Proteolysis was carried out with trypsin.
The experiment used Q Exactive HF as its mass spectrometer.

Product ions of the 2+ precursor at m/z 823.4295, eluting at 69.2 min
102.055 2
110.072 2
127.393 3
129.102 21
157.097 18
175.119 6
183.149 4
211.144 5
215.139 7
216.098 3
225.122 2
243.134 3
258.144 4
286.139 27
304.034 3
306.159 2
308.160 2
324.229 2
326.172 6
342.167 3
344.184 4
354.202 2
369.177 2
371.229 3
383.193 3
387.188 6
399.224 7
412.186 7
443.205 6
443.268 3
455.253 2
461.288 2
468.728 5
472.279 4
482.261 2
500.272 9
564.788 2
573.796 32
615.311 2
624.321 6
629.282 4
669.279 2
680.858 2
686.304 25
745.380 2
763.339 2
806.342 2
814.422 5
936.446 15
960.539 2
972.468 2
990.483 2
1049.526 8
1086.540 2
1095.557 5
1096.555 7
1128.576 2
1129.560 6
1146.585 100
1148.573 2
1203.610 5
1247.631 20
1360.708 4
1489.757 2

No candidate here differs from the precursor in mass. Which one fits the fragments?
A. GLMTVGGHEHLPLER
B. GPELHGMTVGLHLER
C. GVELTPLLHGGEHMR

C, peptide GVELTPLLHGGEHMR.

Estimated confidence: almost certain
Peak identities: y10 = 1146.585 | y10²⁺ = 573.796 | b3 = 286.139 | y6 = 686.304 | a2 = 129.102 | y11 = 1247.631 | b2 = 157.097 | y8 = 936.446 | b5 = 500.272 | y9 = 1049.526 | internal-LT = 215.139 | b4 = 399.224 | y7²⁺ = 412.186 | y11²⁺ = 624.321 | internal-ELT-H2O = 326.172 | y10-NH3 = 1129.560 | y1 = 175.119 | internal-PL = 211.144 | precursor-H2O²⁺ = 814.422 | y8²⁺ = 468.728 | y5 = 629.282 | y12 = 1360.708 | internal-ELT = 344.184 | internal-PL-CO = 183.149 | a5 = 472.279 | a3 = 258.144 | a4 = 371.229 | internal-EL = 243.134 | y13²⁺ = 745.380 | y13 = 1489.757 | imm. H = 110.072 | y10-H2O = 1128.576 | y12²⁺ = 680.858 | b5-H2O = 482.261 | y11-H2O²⁺ = 615.311 | y10-H2O²⁺ = 564.788 | y7-NH3 = 806.342 | y2 = 306.159 | imm. E = 102.055 | internal-PLLH = 461.288 | y6-NH3 = 669.279 | internal-PLL = 324.229 | internal-EL-H2O = 225.122